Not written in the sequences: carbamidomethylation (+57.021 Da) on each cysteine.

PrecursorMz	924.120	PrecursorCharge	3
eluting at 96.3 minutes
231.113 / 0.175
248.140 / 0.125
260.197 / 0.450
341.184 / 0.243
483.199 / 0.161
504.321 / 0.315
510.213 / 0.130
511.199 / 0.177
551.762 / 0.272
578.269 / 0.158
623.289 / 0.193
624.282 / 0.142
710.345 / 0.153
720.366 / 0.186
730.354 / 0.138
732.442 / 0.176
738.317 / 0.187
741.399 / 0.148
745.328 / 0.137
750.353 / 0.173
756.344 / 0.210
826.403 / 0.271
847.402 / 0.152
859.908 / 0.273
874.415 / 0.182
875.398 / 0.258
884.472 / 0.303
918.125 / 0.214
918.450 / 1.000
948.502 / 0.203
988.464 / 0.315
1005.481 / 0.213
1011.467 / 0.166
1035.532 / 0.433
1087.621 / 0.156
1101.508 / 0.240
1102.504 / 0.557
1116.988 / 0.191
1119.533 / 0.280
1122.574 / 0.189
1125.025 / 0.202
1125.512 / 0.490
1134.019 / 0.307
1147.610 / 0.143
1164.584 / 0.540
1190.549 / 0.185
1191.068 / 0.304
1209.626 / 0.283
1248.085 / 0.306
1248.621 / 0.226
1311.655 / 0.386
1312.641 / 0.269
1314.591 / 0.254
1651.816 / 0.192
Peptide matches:
- QFDHLNHLNPDKFESTDLDMLIK (firm)
Calculated mass: 2769.3432 Da; Bond coverage: 11 of 22; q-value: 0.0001; Order not fixed by the main ion series: Q1-L8, P10-D11, T16-D17, L18-D19, M20-L21
Peak identities:
  260.197 y2 +IK
  504.321 y4 +ML
  732.442 y6 +LD
  948.502 y8 +TD
  1035.532 y9 +S
  1164.584 y10 +E
  1311.655 y11 +F
  720.366 y12²⁺ +K
  1651.816 y14 +PD
  826.403 y14²⁺
  1005.481 b8
  1119.533 b9 +N
  730.354 b12²⁺ +PDK
  1134.019 b19²⁺
  1312.641 b22²⁺ +MLI
  874.415 y15-H2O²⁺
  510.213 b4-H2O
  511.199 b4-NH3
  623.289 b5-H2O
  624.282 b5-NH3
  738.317 b6-NH3
  988.464 b8-NH3
  1101.508 b9-H2O
  1102.504 b9-NH3
  551.762 b9-NH3²⁺
  1314.591 b11-NH3
  859.908 b14-NH3²⁺
  1011.467 b17-NH3²⁺
  1125.025 b19-H2O²⁺
  1125.512 b19-NH3²⁺
  1190.549 b20-H2O²⁺
  248.140 a2
  918.125 parent-H2O³⁺
  918.450 parent-NH3³⁺

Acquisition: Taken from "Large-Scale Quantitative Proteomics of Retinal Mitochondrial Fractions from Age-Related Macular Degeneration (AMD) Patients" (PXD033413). The sample was prepared from Homo sapiens. The proteins had been digested by trypsin. The mass spectrometer was Orbitrap Fusion Lumos.